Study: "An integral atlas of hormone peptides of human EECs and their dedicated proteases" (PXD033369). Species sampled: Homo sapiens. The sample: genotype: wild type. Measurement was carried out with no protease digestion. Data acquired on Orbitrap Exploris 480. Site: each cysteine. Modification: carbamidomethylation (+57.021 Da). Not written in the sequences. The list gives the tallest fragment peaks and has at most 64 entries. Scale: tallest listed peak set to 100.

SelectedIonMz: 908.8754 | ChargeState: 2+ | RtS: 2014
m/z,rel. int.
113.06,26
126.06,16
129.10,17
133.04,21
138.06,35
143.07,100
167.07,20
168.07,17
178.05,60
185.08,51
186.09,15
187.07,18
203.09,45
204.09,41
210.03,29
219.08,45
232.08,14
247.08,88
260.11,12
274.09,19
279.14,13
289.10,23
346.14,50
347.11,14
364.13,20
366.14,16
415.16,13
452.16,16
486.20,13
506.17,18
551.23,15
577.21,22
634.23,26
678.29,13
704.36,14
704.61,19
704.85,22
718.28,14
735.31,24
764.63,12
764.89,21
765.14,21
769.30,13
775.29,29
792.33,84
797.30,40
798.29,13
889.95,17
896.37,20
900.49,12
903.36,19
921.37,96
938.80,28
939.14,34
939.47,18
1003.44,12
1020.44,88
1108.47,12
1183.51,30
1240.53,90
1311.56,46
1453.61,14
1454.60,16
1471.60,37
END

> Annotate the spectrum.
921.37,y9+
1240.53,y12+
247.08,b2+
1020.44,y10+
792.33,y8+
346.14,b3+
1311.56,y13+
219.08,a2+
797.30,b7+
1471.60,y14+
1183.51,y11+
634.23,b6+
735.31,y7+
289.10,internal-CQ
577.21,b5+
133.04,immonium C(cam)
896.37,b8+
364.13,y3+
903.36,y9-H2O+
506.17,b4+
187.07,y2-NH3+
452.16,internal-CAGY
347.11,y3-NH3+
718.28,y7-NH3+
232.08,internal-CA
1453.61,b14+
769.30,a7+
678.29,y6+
260.11,internal-VC

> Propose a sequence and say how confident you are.
DMVCAGYVEGGKDACQG
Conf.: 99%
Other contenders: none

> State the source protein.
Prostasin (PRSS8, Q16651), residues 220 to 236.

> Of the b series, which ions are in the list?
b2, b3, b4, b5, b6, b7, b8 and b14.

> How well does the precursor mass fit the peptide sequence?
The calculated m/z is 908.8686, so the error is +7.5 ppm.

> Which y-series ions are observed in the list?
y3, y6, y7, y8, y9, y10, y11, y12, y13 and y14.